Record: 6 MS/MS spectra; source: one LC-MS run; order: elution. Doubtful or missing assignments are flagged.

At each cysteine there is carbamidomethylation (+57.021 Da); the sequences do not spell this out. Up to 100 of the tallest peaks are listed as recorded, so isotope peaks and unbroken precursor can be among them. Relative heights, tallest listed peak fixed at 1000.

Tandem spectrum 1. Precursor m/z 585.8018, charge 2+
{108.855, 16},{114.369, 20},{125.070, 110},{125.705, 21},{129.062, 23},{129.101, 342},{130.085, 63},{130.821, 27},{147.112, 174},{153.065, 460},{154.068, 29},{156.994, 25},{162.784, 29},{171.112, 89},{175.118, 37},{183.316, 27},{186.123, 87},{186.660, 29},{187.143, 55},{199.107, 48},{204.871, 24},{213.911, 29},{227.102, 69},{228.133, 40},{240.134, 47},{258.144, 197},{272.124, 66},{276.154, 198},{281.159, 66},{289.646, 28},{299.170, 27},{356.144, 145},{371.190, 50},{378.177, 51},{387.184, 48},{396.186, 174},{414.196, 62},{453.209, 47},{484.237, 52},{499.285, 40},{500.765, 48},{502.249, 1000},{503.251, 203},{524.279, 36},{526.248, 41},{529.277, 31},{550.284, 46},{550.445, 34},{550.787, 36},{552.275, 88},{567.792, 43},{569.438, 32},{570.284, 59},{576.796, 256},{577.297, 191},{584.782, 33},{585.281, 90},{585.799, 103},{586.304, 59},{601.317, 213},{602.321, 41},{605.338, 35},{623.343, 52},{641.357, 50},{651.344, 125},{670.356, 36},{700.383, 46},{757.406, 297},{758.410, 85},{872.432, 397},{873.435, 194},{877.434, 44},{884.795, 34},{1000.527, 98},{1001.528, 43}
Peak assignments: y4 = 502.249 | b2-H2O = 153.065 | y8 = 872.432 | y1-H2O = 129.101 | y7 = 757.406 | p-H2O^2 = 576.796 | y5 = 601.317 | y4 iso1 = 503.251 | y2 = 276.154 | y2-H2O = 258.144 | y8 iso1 = 873.435 | p-H2O^2 iso1 = 577.297 | y1 = 147.112 | b4-H2O = 396.186 | int. PEE = 356.144 | b7-H2O = 651.344 | p^2 = 585.799 | y9 = 1000.527 | b6-H2O = 552.275 | int. GK = 186.123 | y7 iso1 = 758.410 | int. PE = 227.102 | b3-H2O = 281.159 | int. DGV = 272.124 | y1-NH3 = 130.085 | b4 = 414.196 | p^2 iso1 = 586.304 | b6 = 570.284 | y4-H2O = 484.237 | int. DGVV = 371.190 | int. PE-CO = 199.107 | y3-H2O = 387.184 | y9^2 = 500.765 | b5-H2O = 453.209 | y6 = 700.383 | b9-H2O = 877.434 | y9 iso1 = 1001.528 | y5 iso1 = 602.321 | y10^2 = 529.277 | b2-H2O iso1 = 154.068 | b3 = 299.170
Leading candidate: (+42.01)-AGKDGVVPEEK
Confidence in the match: very likely
Alternatives: none in contention

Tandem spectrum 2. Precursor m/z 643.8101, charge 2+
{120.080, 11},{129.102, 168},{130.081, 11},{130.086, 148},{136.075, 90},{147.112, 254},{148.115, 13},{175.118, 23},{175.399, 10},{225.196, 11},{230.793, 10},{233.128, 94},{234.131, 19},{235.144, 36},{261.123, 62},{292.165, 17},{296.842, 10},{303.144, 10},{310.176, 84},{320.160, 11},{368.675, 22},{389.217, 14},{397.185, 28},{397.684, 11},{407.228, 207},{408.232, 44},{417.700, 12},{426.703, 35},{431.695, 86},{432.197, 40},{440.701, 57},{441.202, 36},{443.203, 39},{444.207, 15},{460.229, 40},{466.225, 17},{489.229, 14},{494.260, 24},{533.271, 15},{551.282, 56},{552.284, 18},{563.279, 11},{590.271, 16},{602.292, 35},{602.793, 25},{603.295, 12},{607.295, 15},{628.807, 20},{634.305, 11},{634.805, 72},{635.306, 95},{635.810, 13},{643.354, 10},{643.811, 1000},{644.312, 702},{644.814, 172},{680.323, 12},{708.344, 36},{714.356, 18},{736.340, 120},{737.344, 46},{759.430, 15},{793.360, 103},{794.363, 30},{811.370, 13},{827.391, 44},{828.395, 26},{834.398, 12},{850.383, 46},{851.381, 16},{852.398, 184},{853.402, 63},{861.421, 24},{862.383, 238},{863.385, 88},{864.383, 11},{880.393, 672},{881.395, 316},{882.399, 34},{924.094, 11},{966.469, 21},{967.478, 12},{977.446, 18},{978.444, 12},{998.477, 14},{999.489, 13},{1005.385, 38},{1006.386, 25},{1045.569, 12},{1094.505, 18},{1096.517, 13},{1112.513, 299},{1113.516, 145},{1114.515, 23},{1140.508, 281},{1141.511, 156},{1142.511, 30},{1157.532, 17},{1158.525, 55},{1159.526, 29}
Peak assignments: p^2 = 643.811 | p^2 iso1 = 644.312 | b8 = 880.393 | b8 iso1 = 881.395 | a10 = 1112.513 | b10 = 1140.508 | y1 = 147.112 | b8-H2O = 862.383 | y3 = 407.228 | a8 = 852.398 | p^2 iso2 = 644.814 | y1-H2O = 129.102 | b10 iso1 = 1141.511 | y1-NH3 = 130.086 | a10 iso1 = 1113.516 | b6 = 736.340 | b7 = 793.360 | p-H2O^2 iso1 = 635.306 | int. PY-CO = 233.128 | immonium Y = 136.075 | b8-H2O iso1 = 863.385 | b8-H2O^2 = 431.695 | y2 = 310.176 | p-H2O^2 = 634.805 | a8 iso1 = 853.402 | int. PY = 261.123 | b8^2 = 440.701 | y5 = 551.282 | b6 iso1 = 737.344 | y7 = 827.391 | y3 iso1 = 408.232 | b4 = 460.229 | b8-H2O^2 iso1 = 432.197 | b4-NH3 = 443.203 | b8^2 iso1 = 441.202 | a6 = 708.344 | y10^2 = 602.292 | b8 iso2 = 882.399 | b10 iso2 = 1142.511 | b7 iso1 = 794.363 | b7^2 = 397.185 | y7 iso1 = 828.395 | y10^2 iso1 = 602.793 | y4 = 494.260 | a10 iso2 = 1114.515 | b6^2 = 368.675 | y8-NH3 = 966.469 | int. PY-CO iso1 = 234.131 | b9 = 977.446 | y5 iso1 = 552.284 | y2-H2O = 292.165 | b5-NH3 = 590.271 | b5 = 607.295 | y5-H2O = 533.271 | b4-NH3 iso1 = 444.207 | y3-H2O = 389.217 | b9^2 = 489.229 | y1 iso1 = 148.115 | p-H2O^2 iso2 = 635.810 | b9 iso1 = 978.444 | y6 = 680.323 | y10^2 iso2 = 603.295 | y8-NH3 iso1 = 967.478 | b7^2 iso1 = 397.684 | b8-H2O iso2 = 864.383 | immonium F = 120.080
Leading candidate: (+26.02)-GGYRFEGSPYK
Confidence in the match: very likely
Alternatives: none in contention

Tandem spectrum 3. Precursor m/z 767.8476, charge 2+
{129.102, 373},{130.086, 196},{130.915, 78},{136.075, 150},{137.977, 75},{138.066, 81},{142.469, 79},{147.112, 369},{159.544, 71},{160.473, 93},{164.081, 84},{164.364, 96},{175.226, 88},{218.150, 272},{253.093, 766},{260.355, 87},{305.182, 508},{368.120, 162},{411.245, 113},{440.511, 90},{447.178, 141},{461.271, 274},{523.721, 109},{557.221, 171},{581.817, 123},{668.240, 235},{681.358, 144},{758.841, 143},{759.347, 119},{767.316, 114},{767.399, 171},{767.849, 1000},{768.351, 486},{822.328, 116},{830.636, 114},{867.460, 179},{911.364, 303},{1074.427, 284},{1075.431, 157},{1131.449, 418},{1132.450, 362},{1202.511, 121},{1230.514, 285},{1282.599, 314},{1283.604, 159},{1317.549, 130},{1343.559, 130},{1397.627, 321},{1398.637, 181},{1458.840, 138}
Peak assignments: p^2 = 767.849 | b2 = 253.093 | y3 = 305.182 | p^2 iso1 = 768.351 | b10 = 1131.449 | y1-H2O = 129.102 | y1 = 147.112 | b10 iso1 = 1132.450 | y13 = 1397.627 | y12 = 1282.599 | b8 = 911.364 | b11 = 1230.514 | b9 = 1074.427 | y5 = 461.271 | y2 = 218.150 | b5 = 668.240 | y1-NH3 = 130.086 | y13 iso1 = 1398.637 | y9 = 867.460 | b10-H2O^2 = 557.221 | b3 = 368.120 | y12 iso1 = 1283.604 | b9 iso1 = 1075.431 | immonium Y = 136.075 | y7 = 681.358 | p-H2O^2 = 758.841 | b8-H2O^2 = 447.178 | b12 = 1317.549 | p-H2O^2 iso1 = 759.347
Leading candidate: HDDFH(+15.99)VSGYGVSAK
Confidence in the match: likely
Alternatives: none in contention

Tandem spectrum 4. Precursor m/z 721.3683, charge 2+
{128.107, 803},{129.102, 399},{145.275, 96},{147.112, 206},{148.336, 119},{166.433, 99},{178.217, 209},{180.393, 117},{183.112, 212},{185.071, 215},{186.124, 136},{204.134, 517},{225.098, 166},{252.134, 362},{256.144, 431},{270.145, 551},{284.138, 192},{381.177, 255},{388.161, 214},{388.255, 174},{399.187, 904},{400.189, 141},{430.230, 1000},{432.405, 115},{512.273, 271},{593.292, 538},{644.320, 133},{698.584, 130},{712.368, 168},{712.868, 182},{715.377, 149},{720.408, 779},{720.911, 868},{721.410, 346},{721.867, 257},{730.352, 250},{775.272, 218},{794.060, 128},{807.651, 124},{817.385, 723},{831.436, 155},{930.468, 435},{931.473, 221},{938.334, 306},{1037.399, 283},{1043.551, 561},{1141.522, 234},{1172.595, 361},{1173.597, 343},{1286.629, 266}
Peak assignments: y4 = 430.230 | b3 = 399.187 | a1 = 128.107 | y7 = 817.385 | y9 = 1043.551 | b2 = 270.145 | y5 = 593.292 | y2 = 204.134 | y8 = 930.468 | y1-H2O = 129.102 | b2-H2O = 252.134 | y10 = 1172.595 | y10 iso1 = 1173.597 | b4 = 512.273 | y11 = 1286.629 | b3-H2O = 381.177 | y6 = 730.352 | y8 iso1 = 931.473 | int. SHY = 388.161 | y1 = 147.112 | p-H2O^2 iso1 = 712.868 | p-H2O^2 = 712.368 | int. SH = 225.098 | b7-H2O = 831.436 | b3 iso1 = 400.189 | y2-H2O = 186.124
Leading candidate: (+42.01)-INELISHYPEGK
Confidence in the match: very likely
Alternatives: none in contention

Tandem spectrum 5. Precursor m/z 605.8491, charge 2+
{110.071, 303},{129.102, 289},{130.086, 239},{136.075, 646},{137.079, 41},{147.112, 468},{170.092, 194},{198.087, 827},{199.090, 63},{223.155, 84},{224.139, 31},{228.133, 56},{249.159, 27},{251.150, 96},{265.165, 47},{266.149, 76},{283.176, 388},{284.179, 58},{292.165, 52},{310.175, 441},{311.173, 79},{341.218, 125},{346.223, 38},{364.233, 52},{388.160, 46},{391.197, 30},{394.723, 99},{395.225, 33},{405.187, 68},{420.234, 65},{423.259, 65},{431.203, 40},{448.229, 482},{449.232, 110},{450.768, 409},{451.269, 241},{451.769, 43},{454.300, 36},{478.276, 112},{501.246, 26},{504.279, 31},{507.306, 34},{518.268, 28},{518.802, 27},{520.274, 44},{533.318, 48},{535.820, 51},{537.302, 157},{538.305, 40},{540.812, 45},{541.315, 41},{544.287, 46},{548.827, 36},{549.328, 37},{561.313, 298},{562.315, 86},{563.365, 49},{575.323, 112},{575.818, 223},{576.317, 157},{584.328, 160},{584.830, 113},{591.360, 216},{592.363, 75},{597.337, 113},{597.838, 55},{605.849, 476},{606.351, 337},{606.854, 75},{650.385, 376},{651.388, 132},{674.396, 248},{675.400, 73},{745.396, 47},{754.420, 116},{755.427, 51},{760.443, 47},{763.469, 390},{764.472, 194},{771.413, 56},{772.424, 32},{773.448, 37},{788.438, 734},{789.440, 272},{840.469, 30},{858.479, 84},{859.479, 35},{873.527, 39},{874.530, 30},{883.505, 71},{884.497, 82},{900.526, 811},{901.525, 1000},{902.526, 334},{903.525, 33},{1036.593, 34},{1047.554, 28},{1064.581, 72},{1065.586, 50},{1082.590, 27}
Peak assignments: b8 = 901.525 | b2 = 198.087 | y7 = 900.526 | b7 = 788.438 | immonium Y = 136.075 | b4 = 448.229 | p^2 = 605.849 | y1 = 147.112 | y2 = 310.175 | y7^2 = 450.768 | y6 = 763.469 | a3 = 283.176 | y5 = 650.385 | p^2 iso1 = 606.351 | b8 iso1 = 902.526 | immonium H = 110.071 | b5 = 561.313 | y1-H2O = 129.102 | b7 iso1 = 789.440 | b6 = 674.396 | y7^2 iso1 = 451.269 | y1-NH3 = 130.086 | a2 = 170.092 | y6 iso1 = 764.472 | y4 = 537.302 | y5 iso1 = 651.388 | int. IIN = 341.218 | p-NH3^2 = 597.337 | int. HIIN = 478.276 | b4 iso1 = 449.232 | b7^2 = 394.723 | int. IH = 251.150 | b5 iso1 = 562.315 | int. IH-CO = 223.155 | b8-NH3 = 884.497 | b3 = 311.173 | p^2 iso2 = 606.854 | b6 iso1 = 675.400 | b9 = 1064.581 | b8-H2O = 883.505 | y3 = 423.259 | a4 = 420.234 | b2 iso1 = 199.090 | a3 iso1 = 284.179 | int. IN = 228.133 | b7-NH3 = 771.413 | p-NH3^2 iso1 = 597.838 | y2-H2O = 292.165 | int. IHI = 364.233 | y9^2 = 535.820 | b9 iso1 = 1065.586 | a5 = 533.318 | a7 = 760.443 | b5-NH3 = 544.287 | y4-NH3 = 520.274 | y7^2 iso2 = 451.769 | immonium Y iso1 = 137.079 | y4 iso1 = 538.305 | b4-NH3 = 431.203 | a8 = 873.527 | int. IINL = 454.300 | a9 = 1036.593 | y8^2 = 507.306 | b7^2 iso1 = 395.225 | b8 iso2 = 903.525 | int. INLY = 504.279 | a8 iso1 = 874.530 | int. NLY = 391.197 | b9-NH3 = 1047.554
Leading candidate: (+26.02)-NGIHIINLYK
Confidence in the match: likely
Alternatives: none in contention

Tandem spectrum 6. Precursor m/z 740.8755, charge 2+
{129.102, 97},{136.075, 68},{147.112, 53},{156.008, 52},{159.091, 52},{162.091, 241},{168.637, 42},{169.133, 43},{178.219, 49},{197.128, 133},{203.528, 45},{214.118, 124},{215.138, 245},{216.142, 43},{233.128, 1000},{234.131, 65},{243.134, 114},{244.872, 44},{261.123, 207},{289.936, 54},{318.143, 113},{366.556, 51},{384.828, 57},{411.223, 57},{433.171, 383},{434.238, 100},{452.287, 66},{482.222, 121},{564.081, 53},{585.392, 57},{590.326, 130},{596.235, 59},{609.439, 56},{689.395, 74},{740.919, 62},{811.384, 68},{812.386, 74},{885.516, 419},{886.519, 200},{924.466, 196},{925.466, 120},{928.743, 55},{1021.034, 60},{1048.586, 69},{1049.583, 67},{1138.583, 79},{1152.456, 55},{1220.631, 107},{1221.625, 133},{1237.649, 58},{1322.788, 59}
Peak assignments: a2 = 233.128 | y8 = 885.516 | b4 = 433.171 | b2 = 261.123 | y8 iso1 = 886.519 | int. PV = 197.128 | y11 iso1 = 1221.625 | y5 = 590.326 | b3 = 318.143 | y11 = 1220.631 | y3 = 434.238 | y1-H2O = 129.102 | y6 = 689.395 | y9 = 1048.586 | immonium Y = 136.075 | y9 iso1 = 1049.583 | int. PVVGV = 452.287 | a2 iso1 = 234.131 | b5 = 596.235 | y1 = 147.112 | immonium W = 159.091 | int. PV-CO = 169.133
Leading candidate: (+26.02)-AYGDYPVVGVTWK
Confidence in the match: very likely
Alternatives: none in contention

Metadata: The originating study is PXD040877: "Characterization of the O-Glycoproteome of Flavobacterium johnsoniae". The sample is from Flavobacterium johnsoniae UW101. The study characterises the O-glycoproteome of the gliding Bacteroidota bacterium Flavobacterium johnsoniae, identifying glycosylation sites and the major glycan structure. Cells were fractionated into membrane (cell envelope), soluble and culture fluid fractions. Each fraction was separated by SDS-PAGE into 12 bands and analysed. Cells fractionated into membrane, soluble and culture fluid; SDS-PAGE, 12 gel bands excised, in-gel trypsin digestion; label-free LC-MS/MS on Orbitrap Fusion Lumos. Recorded for this sample: strain: UW101; extract: SDS-PAGE gel bands, trypsin digest. The protease here was trypsin. Instrument: Orbitrap Fusion Lumos.